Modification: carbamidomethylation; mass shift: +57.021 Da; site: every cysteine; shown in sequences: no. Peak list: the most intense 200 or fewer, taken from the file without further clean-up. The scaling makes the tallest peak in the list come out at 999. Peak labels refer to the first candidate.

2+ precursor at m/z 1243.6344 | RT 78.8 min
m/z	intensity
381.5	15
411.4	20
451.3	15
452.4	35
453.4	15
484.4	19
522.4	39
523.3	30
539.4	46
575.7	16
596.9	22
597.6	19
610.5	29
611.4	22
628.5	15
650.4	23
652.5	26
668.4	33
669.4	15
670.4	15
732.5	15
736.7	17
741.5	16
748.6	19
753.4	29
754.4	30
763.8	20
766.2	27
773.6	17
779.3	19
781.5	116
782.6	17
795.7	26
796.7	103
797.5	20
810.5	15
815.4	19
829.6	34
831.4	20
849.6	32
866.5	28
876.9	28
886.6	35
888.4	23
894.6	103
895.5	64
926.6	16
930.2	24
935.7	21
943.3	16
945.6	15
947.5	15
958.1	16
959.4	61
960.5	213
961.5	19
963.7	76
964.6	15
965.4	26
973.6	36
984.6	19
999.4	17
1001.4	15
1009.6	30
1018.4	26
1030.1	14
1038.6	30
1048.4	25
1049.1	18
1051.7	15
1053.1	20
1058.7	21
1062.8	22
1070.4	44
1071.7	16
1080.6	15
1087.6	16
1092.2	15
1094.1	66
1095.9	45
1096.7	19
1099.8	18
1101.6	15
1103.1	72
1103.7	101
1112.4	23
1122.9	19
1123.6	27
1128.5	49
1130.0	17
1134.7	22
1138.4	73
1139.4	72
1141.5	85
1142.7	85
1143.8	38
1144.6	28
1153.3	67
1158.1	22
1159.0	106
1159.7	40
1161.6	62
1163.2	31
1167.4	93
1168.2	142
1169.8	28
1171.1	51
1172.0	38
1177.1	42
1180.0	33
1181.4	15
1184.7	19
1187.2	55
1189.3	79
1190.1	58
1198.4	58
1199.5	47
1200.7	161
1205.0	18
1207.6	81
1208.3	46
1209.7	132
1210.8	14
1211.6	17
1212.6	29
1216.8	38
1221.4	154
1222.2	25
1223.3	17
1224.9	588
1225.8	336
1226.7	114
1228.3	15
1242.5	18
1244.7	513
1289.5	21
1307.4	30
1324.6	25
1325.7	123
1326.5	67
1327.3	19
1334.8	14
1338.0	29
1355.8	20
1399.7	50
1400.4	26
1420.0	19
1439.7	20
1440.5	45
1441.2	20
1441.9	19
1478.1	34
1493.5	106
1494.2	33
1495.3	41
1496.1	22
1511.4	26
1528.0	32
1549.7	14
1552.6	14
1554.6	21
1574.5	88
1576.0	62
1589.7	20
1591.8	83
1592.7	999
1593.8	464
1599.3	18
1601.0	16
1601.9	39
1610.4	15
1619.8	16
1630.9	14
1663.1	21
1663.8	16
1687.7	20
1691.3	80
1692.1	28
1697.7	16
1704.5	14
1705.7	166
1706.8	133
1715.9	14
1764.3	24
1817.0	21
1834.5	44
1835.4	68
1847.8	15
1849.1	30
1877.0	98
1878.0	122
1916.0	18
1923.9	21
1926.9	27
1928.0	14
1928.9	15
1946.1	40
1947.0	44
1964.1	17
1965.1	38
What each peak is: [(452.4, "y4"), (610.5, "y6"), (959.4, "y8"), (1224.9, "y10"), (1325.7, "y11"), (1592.7, "y14"), (1705.7, "y15"), (652.5, "b6"), (781.5, "b7"), (894.6, "b8"), (1161.6, "b11"), (1399.7, "b13"), (1528.0, "b14"), (1877.0, "b16"), (1207.6, "y10-NH3"), (1817.0, "y16-H2O"), (753.4, "a7"), (866.5, "a8"), (963.7, "a9"), (796.7, "y7 or y14²⁺"), (782.6, "b7 iso1"), (895.5, "b8 iso1"), (1225.8, "y10 iso1"), (1593.8, "y14 iso1"), (1706.8, "y15 iso1"), (1878.0, "b16 iso1")]
Suggested sequence: LPAELQELPGLTHQYWSAPSDK[Label:13C(6)]
Probability correct: 99%
PTMs: a heavy SILAC label on K22
Calculated monoisotopic mass: 2485.2585 Da
Share of listed intensity explained: 38%
Cleavages seen: 9 of 21
Protein match: DNA repair nuclease/redox regulator APEX1 (Apex1, P28352)
Location: 103-124
Organism: Mus musculus
Observed mass: 2485.254 Da

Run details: Organism(s): Mus musculus. Recorded for this sample: strain: TtT/GF; material: cultured cells; silac mix: vehicle (light) and SB431542 TGFβ receptor I inhibitor (heavy); fraction: fraction 5. The proteins were cleaved with trypsin. Data acquired on LTQ Orbitrap. Fragment m/z values are accurate only to about 0.5.